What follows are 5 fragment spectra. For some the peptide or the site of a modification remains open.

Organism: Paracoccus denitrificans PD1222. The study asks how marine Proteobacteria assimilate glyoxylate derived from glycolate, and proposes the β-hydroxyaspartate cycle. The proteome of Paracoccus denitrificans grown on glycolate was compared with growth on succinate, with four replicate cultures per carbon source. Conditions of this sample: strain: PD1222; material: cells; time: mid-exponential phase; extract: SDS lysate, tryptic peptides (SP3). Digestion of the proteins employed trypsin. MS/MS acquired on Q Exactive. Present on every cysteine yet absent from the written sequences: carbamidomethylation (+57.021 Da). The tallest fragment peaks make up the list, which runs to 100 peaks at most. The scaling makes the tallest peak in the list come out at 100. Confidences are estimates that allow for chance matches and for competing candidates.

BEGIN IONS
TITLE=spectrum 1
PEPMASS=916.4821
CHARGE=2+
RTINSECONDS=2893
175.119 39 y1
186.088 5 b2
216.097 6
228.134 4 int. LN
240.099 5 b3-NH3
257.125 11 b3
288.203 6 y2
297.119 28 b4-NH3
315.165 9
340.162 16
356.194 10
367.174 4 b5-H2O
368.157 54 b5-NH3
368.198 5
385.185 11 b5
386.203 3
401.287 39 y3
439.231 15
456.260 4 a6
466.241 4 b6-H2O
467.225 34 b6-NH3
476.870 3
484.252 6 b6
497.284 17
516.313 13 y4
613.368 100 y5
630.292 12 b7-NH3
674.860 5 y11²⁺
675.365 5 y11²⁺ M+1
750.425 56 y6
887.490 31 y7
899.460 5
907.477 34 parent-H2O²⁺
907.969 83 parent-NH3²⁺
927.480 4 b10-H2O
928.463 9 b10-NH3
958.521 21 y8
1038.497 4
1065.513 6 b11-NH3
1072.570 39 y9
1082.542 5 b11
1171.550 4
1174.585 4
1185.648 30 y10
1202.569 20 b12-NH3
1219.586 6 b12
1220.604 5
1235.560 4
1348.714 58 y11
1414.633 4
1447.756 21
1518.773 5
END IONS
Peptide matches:
#1 QGAGAVYLNAHHPDILR (prob. 99%)
PTMs: none
Bond coverage: 14 of 16
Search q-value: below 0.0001

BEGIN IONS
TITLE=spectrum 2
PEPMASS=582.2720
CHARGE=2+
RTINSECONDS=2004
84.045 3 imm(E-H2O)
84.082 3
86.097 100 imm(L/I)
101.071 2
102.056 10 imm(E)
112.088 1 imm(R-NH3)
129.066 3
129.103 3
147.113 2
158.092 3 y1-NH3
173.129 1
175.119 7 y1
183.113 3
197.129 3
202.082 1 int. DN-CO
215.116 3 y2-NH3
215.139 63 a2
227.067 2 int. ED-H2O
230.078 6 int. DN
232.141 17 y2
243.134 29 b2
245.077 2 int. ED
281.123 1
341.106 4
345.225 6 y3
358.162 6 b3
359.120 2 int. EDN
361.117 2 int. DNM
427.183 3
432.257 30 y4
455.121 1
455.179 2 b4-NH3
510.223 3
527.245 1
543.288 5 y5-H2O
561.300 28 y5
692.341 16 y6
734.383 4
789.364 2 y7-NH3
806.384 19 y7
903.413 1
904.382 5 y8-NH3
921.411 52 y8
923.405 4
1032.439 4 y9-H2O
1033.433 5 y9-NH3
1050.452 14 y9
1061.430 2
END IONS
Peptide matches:
#1 LEDNMESIGR (prob. 65%)
#2 IEDNMESIGR (prob. 35%)

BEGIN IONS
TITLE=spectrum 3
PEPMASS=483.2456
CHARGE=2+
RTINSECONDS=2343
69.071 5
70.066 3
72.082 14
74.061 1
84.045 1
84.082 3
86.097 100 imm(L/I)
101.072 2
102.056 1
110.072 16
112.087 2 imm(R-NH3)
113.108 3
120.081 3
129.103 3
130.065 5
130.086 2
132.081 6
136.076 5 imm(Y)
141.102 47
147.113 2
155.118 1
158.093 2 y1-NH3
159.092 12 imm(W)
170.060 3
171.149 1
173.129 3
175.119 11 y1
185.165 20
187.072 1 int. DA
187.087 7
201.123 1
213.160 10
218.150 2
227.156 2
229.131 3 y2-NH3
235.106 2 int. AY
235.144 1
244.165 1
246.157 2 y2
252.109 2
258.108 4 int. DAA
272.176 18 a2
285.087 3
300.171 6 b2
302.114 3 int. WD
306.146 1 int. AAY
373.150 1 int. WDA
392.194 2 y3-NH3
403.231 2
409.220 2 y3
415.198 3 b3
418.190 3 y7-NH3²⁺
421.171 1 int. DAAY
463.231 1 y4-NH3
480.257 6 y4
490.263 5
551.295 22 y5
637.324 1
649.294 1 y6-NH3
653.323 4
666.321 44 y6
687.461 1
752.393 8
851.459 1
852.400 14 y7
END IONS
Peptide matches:
#1 IWDAAYAR (prob. 99%)
PTMs: none
Bond coverage: 7 of 7
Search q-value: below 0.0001

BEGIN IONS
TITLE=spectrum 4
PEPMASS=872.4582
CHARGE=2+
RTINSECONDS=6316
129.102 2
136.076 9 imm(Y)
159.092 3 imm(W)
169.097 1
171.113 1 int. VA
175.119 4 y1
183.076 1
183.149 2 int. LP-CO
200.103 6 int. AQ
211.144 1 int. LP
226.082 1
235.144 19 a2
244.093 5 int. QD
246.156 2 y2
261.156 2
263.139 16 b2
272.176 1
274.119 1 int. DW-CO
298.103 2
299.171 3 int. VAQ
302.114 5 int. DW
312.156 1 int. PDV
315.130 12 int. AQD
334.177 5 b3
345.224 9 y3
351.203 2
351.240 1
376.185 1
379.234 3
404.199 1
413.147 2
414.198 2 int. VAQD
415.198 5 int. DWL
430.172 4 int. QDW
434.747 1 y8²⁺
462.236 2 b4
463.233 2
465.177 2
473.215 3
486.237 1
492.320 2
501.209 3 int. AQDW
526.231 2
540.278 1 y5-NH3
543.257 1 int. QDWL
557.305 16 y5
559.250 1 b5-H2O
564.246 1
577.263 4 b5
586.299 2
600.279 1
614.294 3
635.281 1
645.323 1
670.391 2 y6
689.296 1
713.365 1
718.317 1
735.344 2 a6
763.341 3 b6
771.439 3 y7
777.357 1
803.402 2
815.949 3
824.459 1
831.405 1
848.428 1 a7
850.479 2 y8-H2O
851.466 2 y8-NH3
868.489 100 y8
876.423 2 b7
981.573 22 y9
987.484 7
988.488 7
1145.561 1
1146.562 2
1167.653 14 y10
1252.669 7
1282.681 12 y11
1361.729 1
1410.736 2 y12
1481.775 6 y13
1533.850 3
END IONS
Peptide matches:
#1 YVAQDWLPTLPDVAR (prob. 99%)
PTMs: none
Bond coverage: 12 of 14
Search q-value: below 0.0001

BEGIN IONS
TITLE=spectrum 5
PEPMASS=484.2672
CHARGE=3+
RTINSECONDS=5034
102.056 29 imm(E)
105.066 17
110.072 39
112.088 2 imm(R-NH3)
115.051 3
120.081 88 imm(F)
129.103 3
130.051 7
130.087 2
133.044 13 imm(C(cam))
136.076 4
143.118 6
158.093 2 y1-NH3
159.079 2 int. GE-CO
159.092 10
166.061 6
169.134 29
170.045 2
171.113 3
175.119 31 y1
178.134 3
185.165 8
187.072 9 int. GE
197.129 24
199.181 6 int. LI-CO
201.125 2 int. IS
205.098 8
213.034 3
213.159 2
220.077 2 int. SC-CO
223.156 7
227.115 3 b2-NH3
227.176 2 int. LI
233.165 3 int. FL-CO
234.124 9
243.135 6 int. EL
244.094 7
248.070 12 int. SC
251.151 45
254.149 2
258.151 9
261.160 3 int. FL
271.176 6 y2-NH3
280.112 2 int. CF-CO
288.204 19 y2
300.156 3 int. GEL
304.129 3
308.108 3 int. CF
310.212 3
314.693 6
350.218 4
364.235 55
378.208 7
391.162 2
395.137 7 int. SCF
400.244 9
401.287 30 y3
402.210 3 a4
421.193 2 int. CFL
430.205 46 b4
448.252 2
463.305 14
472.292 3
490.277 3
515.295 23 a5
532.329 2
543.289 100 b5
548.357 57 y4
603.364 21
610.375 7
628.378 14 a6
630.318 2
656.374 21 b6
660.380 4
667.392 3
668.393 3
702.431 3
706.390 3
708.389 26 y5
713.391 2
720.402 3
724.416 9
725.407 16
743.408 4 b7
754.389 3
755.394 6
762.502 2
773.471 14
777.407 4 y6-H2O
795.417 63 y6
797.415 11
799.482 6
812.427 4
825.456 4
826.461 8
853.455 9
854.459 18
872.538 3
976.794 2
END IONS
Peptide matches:
#1 SRGELISCFLLR (prob. 99%)
PTMs: only the fixed ones
Bond coverage: 8 of 11
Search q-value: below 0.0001